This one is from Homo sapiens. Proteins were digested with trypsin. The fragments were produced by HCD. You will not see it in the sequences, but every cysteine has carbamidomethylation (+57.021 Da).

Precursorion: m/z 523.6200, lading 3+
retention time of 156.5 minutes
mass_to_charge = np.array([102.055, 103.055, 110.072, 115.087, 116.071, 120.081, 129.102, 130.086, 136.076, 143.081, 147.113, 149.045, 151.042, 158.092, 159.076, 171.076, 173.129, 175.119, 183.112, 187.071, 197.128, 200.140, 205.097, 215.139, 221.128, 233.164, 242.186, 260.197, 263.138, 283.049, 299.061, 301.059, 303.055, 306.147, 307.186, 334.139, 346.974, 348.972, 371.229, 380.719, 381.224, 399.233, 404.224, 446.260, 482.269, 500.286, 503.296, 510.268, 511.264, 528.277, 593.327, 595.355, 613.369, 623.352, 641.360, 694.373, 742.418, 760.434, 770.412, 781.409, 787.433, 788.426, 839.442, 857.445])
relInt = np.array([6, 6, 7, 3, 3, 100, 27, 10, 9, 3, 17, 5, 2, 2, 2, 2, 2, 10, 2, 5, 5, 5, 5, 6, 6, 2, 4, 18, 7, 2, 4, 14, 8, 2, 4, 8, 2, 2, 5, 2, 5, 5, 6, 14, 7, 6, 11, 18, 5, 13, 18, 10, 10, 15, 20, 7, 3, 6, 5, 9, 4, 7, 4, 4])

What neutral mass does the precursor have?
1567.838 Da, where the mass equals 3 times (m/z − 1.00728).

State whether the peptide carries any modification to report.
None to report.

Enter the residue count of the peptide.
Peptide length = 13 residues.

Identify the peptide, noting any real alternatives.
EIRELFSTFGELK 90%

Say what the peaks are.
102.055 a1, 120.081 imm F, 129.102 y1-H2O, 130.086 y1-NH3, 147.113 y1, 159.076 int(GE-CO), 187.071 int(GE), 205.097 int(FG), 215.139 a2, 242.186 y2-H2O, 260.197 y2, 306.147 int(TFG), 334.139 int(FGE), 371.229 y3-H2O, 381.224 b3-H2O, 399.233 b3, 446.260 y4, 500.286 a4, 510.268 b4-H2O, 528.277 b4, 593.327 y5, 613.369 a5, 623.352 b5-H2O, 641.360 b5, 694.373 y6, 760.434 a6, 770.412 b6-H2O, 781.409 y7, 788.426 b6, 857.445 b7-H2O

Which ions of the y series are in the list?
y1, y2, y4, y5, y6 and y7.